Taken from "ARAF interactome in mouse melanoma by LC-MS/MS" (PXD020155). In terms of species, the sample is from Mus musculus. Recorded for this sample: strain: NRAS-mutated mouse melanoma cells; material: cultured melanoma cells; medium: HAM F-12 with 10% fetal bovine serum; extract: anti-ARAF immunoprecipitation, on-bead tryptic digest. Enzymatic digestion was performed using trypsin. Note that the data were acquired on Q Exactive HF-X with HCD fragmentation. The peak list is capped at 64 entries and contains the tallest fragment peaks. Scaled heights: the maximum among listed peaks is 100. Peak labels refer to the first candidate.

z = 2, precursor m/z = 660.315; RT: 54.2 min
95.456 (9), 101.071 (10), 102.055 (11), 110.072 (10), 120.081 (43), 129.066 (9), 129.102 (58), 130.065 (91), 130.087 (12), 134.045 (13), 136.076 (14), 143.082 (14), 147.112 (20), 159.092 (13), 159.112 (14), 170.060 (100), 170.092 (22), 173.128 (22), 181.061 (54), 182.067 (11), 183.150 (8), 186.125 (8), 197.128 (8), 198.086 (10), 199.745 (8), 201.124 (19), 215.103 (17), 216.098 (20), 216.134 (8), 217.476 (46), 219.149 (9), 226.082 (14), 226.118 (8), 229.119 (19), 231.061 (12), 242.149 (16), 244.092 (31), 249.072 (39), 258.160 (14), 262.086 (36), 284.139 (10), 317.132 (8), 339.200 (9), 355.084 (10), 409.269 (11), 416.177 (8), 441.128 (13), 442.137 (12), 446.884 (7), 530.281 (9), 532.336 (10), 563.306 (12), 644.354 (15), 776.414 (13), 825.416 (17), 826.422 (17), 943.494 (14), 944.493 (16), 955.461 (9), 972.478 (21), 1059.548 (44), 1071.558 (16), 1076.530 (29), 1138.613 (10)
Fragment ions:
- 134.045: y1+
- 249.072: y2+
- 1076.530: y10+
- 244.092: b2+
- 825.416: b8+
- 972.478: b9+
- 1071.558: b10+
- 231.061: y2-H2O+
- 226.082: b2-H2O+
- 955.461: b9-NH3+
- 216.098: a2+
- 944.493: a9+
- 102.055: immonium E
- 120.081: immonium F
- 826.422: b8+ M+1
Possible sequences:
1. NEGPGRLTFVDD | 90%
Modified residues: none | Monoisotopic mass: 1318.6153 Da | Intensity explained: 25% | Cleavages seen: 5 of 11 | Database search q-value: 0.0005 | Protein match: DnaJ homolog subfamily C member 25 (Dnajc25, A2ALW5) | Protein positions: 346-357 | Taxon: Mus musculus